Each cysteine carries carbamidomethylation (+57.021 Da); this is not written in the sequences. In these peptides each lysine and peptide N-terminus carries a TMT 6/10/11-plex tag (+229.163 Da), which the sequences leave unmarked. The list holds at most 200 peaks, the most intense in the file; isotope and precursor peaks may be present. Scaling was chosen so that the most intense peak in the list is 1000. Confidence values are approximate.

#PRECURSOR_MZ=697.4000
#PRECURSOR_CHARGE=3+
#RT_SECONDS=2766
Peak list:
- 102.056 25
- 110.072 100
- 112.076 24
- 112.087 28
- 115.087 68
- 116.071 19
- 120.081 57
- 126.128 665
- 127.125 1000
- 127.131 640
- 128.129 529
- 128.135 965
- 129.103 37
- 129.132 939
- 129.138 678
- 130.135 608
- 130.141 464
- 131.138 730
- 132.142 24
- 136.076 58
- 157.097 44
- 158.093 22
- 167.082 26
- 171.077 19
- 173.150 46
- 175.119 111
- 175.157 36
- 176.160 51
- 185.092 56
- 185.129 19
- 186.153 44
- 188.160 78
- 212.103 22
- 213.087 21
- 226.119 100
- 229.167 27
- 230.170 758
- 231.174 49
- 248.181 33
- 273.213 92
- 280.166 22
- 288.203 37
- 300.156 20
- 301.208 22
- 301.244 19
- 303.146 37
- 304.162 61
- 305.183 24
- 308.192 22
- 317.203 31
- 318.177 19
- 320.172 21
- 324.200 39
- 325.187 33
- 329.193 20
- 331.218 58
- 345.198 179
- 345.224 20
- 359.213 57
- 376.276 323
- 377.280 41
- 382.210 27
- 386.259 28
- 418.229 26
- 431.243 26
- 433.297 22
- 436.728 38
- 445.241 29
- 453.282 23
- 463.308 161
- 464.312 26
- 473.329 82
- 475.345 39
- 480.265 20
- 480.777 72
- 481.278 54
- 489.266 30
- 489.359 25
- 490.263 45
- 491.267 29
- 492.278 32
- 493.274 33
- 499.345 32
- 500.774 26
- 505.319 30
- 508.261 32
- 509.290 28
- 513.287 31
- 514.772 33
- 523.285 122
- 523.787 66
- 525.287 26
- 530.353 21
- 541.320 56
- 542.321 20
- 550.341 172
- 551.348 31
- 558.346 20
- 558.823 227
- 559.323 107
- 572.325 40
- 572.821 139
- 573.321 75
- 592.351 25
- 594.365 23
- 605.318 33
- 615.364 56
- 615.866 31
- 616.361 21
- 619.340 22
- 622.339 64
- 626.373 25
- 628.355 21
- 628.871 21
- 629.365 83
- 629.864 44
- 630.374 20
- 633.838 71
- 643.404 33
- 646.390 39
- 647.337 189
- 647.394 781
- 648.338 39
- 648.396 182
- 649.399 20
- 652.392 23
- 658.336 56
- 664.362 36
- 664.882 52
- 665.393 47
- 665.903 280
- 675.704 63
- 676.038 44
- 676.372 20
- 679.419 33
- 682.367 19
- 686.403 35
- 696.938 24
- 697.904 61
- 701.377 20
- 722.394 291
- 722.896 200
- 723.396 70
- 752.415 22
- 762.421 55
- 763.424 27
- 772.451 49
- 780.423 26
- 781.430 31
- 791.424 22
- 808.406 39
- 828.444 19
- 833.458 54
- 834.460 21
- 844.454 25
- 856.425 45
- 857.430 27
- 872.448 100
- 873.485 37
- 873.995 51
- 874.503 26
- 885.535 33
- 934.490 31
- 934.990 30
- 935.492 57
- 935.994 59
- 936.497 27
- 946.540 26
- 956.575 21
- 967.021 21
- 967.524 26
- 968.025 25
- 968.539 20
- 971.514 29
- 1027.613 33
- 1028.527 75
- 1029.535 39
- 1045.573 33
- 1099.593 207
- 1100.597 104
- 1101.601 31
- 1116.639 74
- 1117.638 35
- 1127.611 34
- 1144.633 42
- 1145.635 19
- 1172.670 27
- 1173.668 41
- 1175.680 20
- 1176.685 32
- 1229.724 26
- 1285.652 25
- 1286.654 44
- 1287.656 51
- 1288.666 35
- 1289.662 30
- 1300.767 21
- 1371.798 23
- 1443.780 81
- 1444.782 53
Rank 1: DYRPQVGVIADPSSK
Confidence: 90%
Modified residues: only the fixed ones
Chemical formula: C87[13C]8H154N22[15N]2O28
Monoisotopic mass: 2089.1573 Da
Error: +10.0 ppm
Intensity explained: 71%
From protein: Collagen alpha-1(XII) chain (Col12a1, Q60847)
Position in protein: 2605-2619
Protein's organism: Mus musculus
Assigned peaks: {"376.276": "y1", "463.308": "y2", "550.341": "y3", "647.394": "y4", "324.200": "y4^2", "762.421": "y5", "833.458": "y6", "946.540": "y7", "873.485": "y14^2", "345.198": "b1", "508.261": "b2", "664.362": "b3", "445.241": "b5^2", "1045.573": "b7", "523.285": "b7^2", "1144.633": "b8", "572.821": "b8^2", "629.365": "b9^2", "664.882": "b10^2", "1443.780": "b11", "722.394": "b11^2", "592.351": "y10-18^2", "647.337": "b3-17", "872.448": "b5-17", "436.728": "b5-17^2", "971.514": "b6-17", "514.772": "b7-17^2", "1127.611": "b8-17", "317.203": "a1", "480.265": "a2", "1116.639": "a8", "129.103": "internal VG-28", "157.097": "internal VG", "167.082": "internal PS-18", "185.092": "internal PS", "185.129": "internal IA", "213.087": "internal DP", "226.119": "internal PQ", "300.156": "internal IAD", "320.172": "internal YR", "325.187": "internal PQV", "382.210": "internal PQVG", "481.278": "internal PQVGV", "594.365": "internal PQVGVI", "112.087": "immonium R-17", "136.076": "immonium Y", "230.170": "whole tag", "126.128": "reporter ion", "127.125": "reporter ion", "127.131": "reporter ion", "128.129": "reporter ion", "128.135": "reporter ion", "129.132": "reporter ion", "129.138": "reporter ion", "130.135": "reporter ion", "130.141": "reporter ion", "131.138": "reporter ion", "132.142": "reporter ion isotope", "231.174": "whole tag isotope", "377.280": "y1 isotope", "464.312": "y2 isotope", "523.787": "b7^2 isotope", "551.348": "y3 isotope", "573.321": "b8^2 isotope", "629.864": "b9^2 isotope", "648.338": "b3-17 isotope", "648.396": "y4 isotope", "649.399": "y4 2nd isotope", "722.896": "b11^2 isotope", "723.396": "b11^2 2nd isotope", "763.424": "y5 isotope", "834.460": "y6 isotope", "1117.638": "a8 isotope", "1145.635": "b8 isotope", "1444.782": "b11 isotope"}

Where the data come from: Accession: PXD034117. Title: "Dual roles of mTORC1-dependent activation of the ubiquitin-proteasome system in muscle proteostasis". Source species: Mus musculus. Protease for the digest: trypsin. Analysis was carried out on Q Exactive HF.